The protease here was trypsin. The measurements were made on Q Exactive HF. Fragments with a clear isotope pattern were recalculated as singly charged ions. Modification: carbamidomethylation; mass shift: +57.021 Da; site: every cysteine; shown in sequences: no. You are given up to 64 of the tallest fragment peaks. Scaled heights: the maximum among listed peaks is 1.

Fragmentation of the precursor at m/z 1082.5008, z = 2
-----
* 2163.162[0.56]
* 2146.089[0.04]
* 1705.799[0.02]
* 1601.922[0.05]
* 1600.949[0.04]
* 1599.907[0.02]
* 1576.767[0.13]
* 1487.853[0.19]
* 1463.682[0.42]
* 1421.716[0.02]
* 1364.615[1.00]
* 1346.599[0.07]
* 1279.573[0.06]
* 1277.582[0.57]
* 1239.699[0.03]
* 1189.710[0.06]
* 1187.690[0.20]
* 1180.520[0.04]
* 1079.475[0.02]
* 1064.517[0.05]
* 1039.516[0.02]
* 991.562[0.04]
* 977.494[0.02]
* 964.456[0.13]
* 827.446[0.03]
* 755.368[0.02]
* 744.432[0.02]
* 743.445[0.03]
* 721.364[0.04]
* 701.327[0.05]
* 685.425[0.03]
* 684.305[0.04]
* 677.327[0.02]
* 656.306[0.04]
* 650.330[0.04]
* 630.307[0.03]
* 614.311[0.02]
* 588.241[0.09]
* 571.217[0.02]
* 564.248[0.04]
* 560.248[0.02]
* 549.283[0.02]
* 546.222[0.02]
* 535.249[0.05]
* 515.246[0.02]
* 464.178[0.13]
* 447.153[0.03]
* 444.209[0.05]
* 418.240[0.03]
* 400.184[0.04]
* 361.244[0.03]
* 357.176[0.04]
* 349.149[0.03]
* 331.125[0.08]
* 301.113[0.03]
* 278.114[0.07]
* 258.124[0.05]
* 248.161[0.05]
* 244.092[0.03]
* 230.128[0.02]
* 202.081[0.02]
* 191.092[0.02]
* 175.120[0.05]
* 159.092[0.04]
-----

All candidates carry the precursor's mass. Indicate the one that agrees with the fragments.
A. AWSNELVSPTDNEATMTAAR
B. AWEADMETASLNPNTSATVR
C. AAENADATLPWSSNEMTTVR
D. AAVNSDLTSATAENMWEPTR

Result: A, AWSNELVSPTDNEATMTAAR.

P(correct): 99%
Peak identities: 1364.615 -> y13 | 1277.582 -> y12 | 1463.682 -> y14 | 964.456 -> y9 | 1576.767 -> y15 | 588.241 -> b5 | 331.125 -> int(SNE) | 1346.599 -> y13-H2O | 175.120 -> y1 | 444.209 -> int(SNEL) | 258.124 -> b2 | 701.327 -> b6 | 159.092 -> immonium W | 357.176 -> int(NEL) | 721.364 -> y7 | 684.305 -> b6-NH3 | 650.330 -> y6 | 1180.520 -> y11 | 244.092 -> int(NE) | 418.240 -> y4 | 571.217 -> b5-NH3 | 1705.799 -> y16 | 1079.475 -> y10 | 202.081 -> int(SN) | 230.128 -> a2 | 549.283 -> y5 | 560.248 -> a5